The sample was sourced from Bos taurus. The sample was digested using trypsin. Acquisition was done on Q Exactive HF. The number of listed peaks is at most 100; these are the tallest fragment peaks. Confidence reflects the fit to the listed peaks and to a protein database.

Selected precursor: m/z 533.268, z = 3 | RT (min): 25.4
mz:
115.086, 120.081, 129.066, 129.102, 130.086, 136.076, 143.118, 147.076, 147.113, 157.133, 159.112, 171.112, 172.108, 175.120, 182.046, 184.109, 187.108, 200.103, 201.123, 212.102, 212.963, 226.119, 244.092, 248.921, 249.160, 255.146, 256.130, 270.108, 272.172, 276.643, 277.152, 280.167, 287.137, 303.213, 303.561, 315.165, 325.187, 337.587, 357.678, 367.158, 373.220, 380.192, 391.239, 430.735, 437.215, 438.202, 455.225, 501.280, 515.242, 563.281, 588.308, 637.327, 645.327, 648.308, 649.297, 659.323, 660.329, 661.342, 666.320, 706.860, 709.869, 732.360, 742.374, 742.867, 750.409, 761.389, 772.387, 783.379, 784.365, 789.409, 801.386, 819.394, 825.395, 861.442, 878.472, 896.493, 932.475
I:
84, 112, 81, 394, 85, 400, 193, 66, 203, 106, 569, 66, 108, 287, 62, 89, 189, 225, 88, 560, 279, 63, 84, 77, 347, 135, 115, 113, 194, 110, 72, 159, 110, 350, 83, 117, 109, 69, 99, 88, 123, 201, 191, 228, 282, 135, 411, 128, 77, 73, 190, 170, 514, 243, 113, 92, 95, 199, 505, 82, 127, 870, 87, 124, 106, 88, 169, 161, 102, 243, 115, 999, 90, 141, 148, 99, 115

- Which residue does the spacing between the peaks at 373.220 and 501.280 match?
  Subtraction gives 128.060, which matches the residue mass of glutamine (Q) (128.059).

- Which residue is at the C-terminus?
  Arginine [R].

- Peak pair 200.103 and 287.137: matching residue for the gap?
  Observed difference: 87.034. Matching residue: serine (S). Residue mass: 87.032.

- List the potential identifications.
  QASPAPNISSGSQTPR
Confidence: 99%

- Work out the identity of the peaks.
  172.108 (a2), 175.120 (y1), 184.109 (PN-CO internal), 200.103 (b2), 201.123 (IS internal), 212.102 (PN internal), 255.146 (y2-NH3), 256.130 (ASP internal), 270.108 (b3-NH3), 272.172 (y2), 287.137 (b3), 315.165 (NIS internal), 325.187 (PNI internal), 357.678 (y7-H2O++), 367.158 (b4-NH3), 373.220 (y3), 380.192 (PAPN internal), 437.215 (b5-H2O), 438.202 (b5-NH3), 455.225 (b5), 501.280 (y4), 515.242 (y10-NH3++), 563.281 (y11-H2O++), 588.308 (y5), 645.327 (y6), 648.308 (b7-H2O), 649.297 (b7-NH3), 666.320 (b7), 732.360 (y7), 761.389 (b8-H2O), 801.386 (y8-H2O), 819.394 (y8), 932.475 (y9)

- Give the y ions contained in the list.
  y1, y2, y3, y4, y5, y6, y7, y8 and y9.

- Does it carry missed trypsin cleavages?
  None.